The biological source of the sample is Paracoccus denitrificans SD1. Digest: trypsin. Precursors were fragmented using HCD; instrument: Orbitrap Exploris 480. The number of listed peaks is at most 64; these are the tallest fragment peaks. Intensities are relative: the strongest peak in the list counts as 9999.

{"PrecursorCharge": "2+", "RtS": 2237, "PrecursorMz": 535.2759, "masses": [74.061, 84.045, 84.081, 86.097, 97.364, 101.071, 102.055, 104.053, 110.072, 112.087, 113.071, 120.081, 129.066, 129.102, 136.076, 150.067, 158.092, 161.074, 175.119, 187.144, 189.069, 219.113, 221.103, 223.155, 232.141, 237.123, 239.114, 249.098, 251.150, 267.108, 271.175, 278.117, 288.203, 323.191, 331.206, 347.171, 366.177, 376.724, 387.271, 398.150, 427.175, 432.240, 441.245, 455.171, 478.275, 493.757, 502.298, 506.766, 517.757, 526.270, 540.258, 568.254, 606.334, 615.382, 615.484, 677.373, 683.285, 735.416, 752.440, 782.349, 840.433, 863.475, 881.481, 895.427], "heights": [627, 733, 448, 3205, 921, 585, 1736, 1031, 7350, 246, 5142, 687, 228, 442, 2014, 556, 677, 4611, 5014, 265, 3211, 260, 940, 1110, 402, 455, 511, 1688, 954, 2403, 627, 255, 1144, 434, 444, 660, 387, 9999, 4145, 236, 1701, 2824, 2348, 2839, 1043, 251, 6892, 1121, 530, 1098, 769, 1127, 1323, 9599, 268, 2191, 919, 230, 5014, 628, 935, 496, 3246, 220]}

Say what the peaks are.
84.045 is immonium E-H2O | 86.097 is immonium L/I | 102.055 is immonium E | 104.053 is immonium M | 110.072 is immonium H | 112.087 is immonium R-NH3 | 158.092 is y1-NH3+ | 161.074 is a2+ | 175.119 is y1+ | 189.069 is b2+ | 223.155 is internal HI-CO | 239.114 is internal EH-CO | 249.098 is internal EH-H2O | 251.150 is internal HI | 267.108 is internal EH | 271.175 is y2-NH3+ | 288.203 is y2+ | 366.177 is internal HID | 376.724 is y6++ | 387.271 is y3+ | 398.150 is internal MEH | 427.175 is a4+ | 432.240 is y7-H2O++ | 441.245 is y7++ | 455.171 is b4+ | 502.298 is y4+ | 506.766 is y8++ | 526.270 is parent-H2O++ | 540.258 is a5+ | 568.254 is b5+ | 615.382 is y5+ | 683.285 is b6+ | 735.416 is y6-NH3+ | 752.440 is y6+ | 782.349 is b7+ | 863.475 is y7-H2O+ | 881.481 is y7+ | 895.427 is b8+

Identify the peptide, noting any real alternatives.
GMEHIDVLR (prob. 0.99)

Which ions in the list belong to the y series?
y1, y2, y3, y4, y5, y6, y7 and y8.

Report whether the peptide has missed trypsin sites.
None present.

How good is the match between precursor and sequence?
The calculated m/z comes out at 535.2766, for an error of -1.3 ppm.